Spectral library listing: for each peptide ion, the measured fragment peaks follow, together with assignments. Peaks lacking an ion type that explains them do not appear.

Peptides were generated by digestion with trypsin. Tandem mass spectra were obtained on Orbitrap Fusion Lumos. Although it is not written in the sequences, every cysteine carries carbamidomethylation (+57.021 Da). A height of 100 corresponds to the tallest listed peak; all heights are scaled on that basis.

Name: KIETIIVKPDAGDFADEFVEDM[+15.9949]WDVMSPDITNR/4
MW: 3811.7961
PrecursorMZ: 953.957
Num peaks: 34
159.09 24 imm. W
175.12 14 y1
185.09 6 internal-SP
213.09 10 internal-PD
245.08 7 internal-DE
263.07 5 internal-DM[+15.9949]
284.12 6 internal-PDA
302.11 7 internal-WD
326.17 7 internal-PDI
358.19 12 y6 2+
371.23 6 b3
390.21 15 y3
456.17 8 internal-PDAGD
457.26 6 internal-IETI
472.28 6 b4
503.29 45 y4
585.36 16 b5
618.32 15 y5
690.89 7 b13 2+
698.44 10 b6
715.37 72 y6
797.51 28 b7
802.40 94 y7
913.47 6 b17-NH3 2+
915.43 6 y8-H2O
925.60 9 b8
933.44 100 y8
1032.50 47 y9
1130.52 6 y10-NH3
1147.54 60 y10
1333.62 25 y11
1713.90 43 b16
1842.93 48 b17
1990.01 26 b18
Confidence: 99%

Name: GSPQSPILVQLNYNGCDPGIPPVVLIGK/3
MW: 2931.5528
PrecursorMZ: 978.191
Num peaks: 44
183.15 2 internal-PI-CO
197.13 2 internal-PV
204.13 6 y2
211.14 4 internal-PI
226.12 9 internal-PQ
228.13 3 internal-VQ
242.15 2 internal-QL
268.17 2 internal-PGI
270.11 2 internal-DPG
278.11 3 internal-NY
294.18 9 internal-PPV
295.14 3 internal-SPQ-H2O
296.20 3 internal-PVV
298.18 2 internal-SPI
313.15 10 internal-SPQ
317.22 4 y3
324.23 5 internal-PIL
341.22 2 internal-LVQ
393.25 19 internal-PPVV
409.28 3 internal-PVVL
411.26 2 internal-SPIL
423.30 3 internal-PILV
430.30 6 y4
439.20 2 b5-H2O
447.13 2 internal-NGCD
457.21 3 b5
506.33 24 internal-PPVVL
523.29 4 internal-PQSPI
529.37 6 y5
551.35 2 internal-PILVQ
619.42 18 internal-PPVVLI
636.37 4 internal-PQSPIL
649.33 2 b7-H2O
667.34 2 b7
725.50 10 y7
762.42 2 b8-H2O
780.43 2 b8
822.55 100 y8
861.49 3 b9-H2O
879.50 3 b9
935.64 2 y9
992.65 3 y10
1089.71 21 y11
1204.74 1 y12
Confidence: 99%

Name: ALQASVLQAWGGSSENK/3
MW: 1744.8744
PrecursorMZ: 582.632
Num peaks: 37
157.13 17 a2
159.09 37 imm. W
159.11 3 internal-SV-CO
185.13 9 b2
187.09 5 y3-NH3 2+
187.11 4 internal-SV
200.10 5 internal-QA
242.15 10 internal-LQ
244.13 3 y2-NH3
261.16 13 y2
313.19 13 b3
371.23 3 internal-ASVL
384.22 8 b4
390.20 3 y3
453.25 7 b5-H2O
471.26 5 b5
477.23 8 y4
552.32 26 b6-H2O
564.26 7 y5
570.33 11 b6
621.28 21 y6
660.30 5 y7-H2O
661.28 5 y7-NH3
665.40 5 b7-H2O
678.31 100 y7
683.41 11 b7
811.47 3 b8
846.38 3 y8-H2O
847.36 21 y8-NH3
864.39 58 y8
882.50 7 b9
935.42 41 y9
1045.47 7 y10-H2O
1046.45 11 y10-NH3
1063.48 9 y10
1176.57 6 y11
1543.75 3 y15-H2O
Confidence: 99%